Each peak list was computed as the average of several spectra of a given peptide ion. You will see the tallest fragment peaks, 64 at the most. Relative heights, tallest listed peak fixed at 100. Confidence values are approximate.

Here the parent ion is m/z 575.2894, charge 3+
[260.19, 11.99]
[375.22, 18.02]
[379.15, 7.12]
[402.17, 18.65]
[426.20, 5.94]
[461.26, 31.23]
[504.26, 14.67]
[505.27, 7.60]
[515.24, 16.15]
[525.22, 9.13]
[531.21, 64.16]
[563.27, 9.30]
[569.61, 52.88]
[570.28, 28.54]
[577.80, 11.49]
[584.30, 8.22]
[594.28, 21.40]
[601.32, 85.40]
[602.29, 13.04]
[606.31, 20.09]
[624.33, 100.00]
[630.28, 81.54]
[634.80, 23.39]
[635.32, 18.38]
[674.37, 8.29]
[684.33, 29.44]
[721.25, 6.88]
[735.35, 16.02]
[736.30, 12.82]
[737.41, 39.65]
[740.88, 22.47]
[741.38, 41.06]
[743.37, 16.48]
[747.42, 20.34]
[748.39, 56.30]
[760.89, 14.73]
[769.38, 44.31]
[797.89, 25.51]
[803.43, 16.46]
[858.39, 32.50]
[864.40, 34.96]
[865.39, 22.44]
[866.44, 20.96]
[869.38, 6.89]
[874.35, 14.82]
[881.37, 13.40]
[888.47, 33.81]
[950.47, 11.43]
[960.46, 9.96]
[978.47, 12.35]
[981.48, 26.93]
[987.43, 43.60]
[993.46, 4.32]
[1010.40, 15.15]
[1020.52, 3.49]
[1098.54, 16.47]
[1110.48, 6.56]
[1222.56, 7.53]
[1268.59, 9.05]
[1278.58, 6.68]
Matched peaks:
y(4)+	461.26
y(5)+ +Y	624.33
y(6)+ +I	737.41
y(7)+ +E	866.44
y(8)+ +D	981.48
b(3)+ +TYH	402.17
b(4)+ +E	531.21
b(5)+ +V	630.28
b(6)+ +I	743.37
b(7)+ +D	858.39
b(8)+ +E	987.43
y(5)-H2O+	606.31
a(5)+	602.29
precursor-NH3+++	569.61
int(YNT)	379.15
Candidate peptides:
1. TYHEVIDEIYNTVK (confident, 99%)
Mods: none
Theoretical neutral mass: 1722.8465 Da
Explained intensity: 41%

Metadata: This one is from Zea mays. Fragment ions were generated by CID.